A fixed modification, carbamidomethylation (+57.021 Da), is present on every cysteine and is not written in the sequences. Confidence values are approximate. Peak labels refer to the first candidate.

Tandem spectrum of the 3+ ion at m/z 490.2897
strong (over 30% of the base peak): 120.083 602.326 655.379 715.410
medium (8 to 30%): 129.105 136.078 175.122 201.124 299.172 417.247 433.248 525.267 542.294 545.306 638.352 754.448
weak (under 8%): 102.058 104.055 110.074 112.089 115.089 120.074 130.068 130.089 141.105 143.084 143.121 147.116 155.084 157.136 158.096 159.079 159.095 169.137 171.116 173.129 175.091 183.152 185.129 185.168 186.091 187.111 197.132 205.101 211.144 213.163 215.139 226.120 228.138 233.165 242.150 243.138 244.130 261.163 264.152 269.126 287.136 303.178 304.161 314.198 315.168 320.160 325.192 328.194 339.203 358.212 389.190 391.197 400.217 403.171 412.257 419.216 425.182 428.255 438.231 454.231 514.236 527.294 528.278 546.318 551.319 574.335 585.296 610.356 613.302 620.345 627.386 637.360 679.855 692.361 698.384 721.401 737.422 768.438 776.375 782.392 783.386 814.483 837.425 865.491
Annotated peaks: {"y(1) +R": 175.122, "y(2) +E": 304.161, "y(3) +I": 417.247, "y(4) +Q": 545.306, "y(5) +G": 602.326, "y(6) +L": 715.410, "y(6)(2+)": 358.212, "y(7) +V": 814.483, "b(2) +DK": 244.130, "b(3) +A": 315.168, "b(4) +L": 428.255, "b(5) +N": 542.294, "b(6) +L": 655.379, "b(6)(2+)": 328.194, "b(7) +V": 754.448, "y(1)-NH3": 158.096, "y(2)-NH3": 287.136, "y(3)-NH3": 400.217, "y(4)-H2O": 527.294, "y(4)-NH3": 528.278, "y(4)-H2O(2+)": 264.152, "y(5)-NH3": 585.296, "y(6)-NH3": 698.384, "b(2)-H2O": 226.120, "b(5)-NH3": 525.267, "b(6)-H2O": 637.360, "b(6)-NH3": 638.352, "b(7)-NH3": 737.422, "a(6)": 627.386, "AL internal": 185.129, "QI internal": 242.150, "ALN internal": 299.172, "ALNL internal": 412.257}
Peptide candidates:
* DKALNLVLGQIER (prob. 99%)
PTMs: none
Precursor mass error: +4.3 ppm
Cleavages seen: 11 of 12
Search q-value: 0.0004
Precursor neutral mass: 1467.847 Da
Order taken from the database: D1-K2

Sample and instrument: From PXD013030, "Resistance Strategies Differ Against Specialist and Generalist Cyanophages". Experimental condition: organism: Synechococcus; treatment: cyanophage infection. Digested with trypsin. The fragmentation method was HCD, and the measurements were made on Q Exactive.